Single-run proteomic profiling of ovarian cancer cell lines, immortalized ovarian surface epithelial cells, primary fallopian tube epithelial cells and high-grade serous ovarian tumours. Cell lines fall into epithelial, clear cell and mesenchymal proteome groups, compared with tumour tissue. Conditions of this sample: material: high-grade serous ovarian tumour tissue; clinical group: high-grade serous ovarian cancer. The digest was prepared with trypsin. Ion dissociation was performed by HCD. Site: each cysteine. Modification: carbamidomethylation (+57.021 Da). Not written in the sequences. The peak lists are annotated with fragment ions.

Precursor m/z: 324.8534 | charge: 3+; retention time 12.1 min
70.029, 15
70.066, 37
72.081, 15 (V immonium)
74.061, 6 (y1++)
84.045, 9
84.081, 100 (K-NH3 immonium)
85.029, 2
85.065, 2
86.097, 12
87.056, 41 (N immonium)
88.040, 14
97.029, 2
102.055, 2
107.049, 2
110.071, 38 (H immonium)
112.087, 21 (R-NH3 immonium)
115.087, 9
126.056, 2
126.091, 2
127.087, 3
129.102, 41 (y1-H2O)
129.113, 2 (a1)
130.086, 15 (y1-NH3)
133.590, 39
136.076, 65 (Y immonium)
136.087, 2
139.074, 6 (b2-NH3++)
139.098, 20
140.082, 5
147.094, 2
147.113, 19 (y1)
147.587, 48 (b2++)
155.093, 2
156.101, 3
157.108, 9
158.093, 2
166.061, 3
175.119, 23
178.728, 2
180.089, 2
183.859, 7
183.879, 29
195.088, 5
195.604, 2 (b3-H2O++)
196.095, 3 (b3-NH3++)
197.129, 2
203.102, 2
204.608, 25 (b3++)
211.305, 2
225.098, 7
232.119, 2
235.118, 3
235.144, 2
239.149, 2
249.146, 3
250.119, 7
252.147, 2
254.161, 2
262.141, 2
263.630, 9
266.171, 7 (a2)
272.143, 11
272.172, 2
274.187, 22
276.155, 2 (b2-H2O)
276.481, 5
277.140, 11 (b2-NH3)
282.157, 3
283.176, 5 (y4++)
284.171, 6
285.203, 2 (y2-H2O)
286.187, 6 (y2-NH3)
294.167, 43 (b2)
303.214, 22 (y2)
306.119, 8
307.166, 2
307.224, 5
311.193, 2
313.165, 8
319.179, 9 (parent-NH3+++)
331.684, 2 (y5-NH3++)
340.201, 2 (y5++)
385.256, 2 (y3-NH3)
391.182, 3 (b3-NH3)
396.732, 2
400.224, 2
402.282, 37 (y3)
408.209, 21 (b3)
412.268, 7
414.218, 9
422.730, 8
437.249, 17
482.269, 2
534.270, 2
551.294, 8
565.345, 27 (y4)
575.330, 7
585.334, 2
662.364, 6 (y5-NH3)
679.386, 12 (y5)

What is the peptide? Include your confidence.
RHNYVRK
Match confidence: very strong

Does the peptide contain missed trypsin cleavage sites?
It contains 2, located after R1 and R6.

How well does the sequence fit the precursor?
The calculated m/z comes out at 324.8544, for an error of -3.0 ppm.